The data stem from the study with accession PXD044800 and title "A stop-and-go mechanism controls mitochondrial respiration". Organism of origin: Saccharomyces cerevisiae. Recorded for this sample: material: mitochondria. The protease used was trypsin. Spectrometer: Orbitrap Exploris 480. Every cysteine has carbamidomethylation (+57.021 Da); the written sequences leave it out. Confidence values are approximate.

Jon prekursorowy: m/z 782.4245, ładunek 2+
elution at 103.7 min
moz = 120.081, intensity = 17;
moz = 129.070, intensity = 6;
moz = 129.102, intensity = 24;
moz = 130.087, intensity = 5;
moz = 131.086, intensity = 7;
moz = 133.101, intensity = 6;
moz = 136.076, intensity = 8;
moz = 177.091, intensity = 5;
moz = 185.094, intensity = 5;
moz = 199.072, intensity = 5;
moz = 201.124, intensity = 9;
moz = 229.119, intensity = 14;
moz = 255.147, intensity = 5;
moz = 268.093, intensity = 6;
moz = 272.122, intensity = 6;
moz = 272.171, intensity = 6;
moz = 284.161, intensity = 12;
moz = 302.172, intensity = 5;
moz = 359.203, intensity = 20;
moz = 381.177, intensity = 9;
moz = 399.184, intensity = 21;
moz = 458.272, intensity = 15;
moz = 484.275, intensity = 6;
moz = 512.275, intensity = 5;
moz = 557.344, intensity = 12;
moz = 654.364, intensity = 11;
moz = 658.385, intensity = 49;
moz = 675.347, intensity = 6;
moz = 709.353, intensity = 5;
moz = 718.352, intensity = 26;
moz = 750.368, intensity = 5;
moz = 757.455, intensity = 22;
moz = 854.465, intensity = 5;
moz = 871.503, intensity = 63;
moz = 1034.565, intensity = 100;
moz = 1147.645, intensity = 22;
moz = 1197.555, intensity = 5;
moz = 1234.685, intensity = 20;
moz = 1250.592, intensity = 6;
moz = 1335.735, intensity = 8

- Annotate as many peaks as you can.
  272.171 y2 +PR
359.203 y3 +S
458.272 y4 +V
557.344 y5 +V
658.385 y6 +T
757.455 y7 +V
871.503 y8 +N
1034.565 y9 +Y
1147.645 y10 +L
1234.685 y11 +S
1335.735 y12 +T
229.119 b2 +LD
255.147 y2-NH3
854.465 y8-NH3
399.184 b4-H2O
512.275 b5-H2O
675.347 b6-H2O
201.124 a2
302.172 a3
185.094 internal SP
284.161 internal VSP
136.076 immonium Y

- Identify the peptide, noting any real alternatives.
  LDTSLYNVTVVSPR (prob. 99%)

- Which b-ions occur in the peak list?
  b2.

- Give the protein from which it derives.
  External NADH-ubiquinone oxidoreductase 2, mitochondrial (NDE2, Q07500), residues 116 to 129.

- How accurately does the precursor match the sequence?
  Theoretical m/z 782.4225; mass error +2.6 ppm.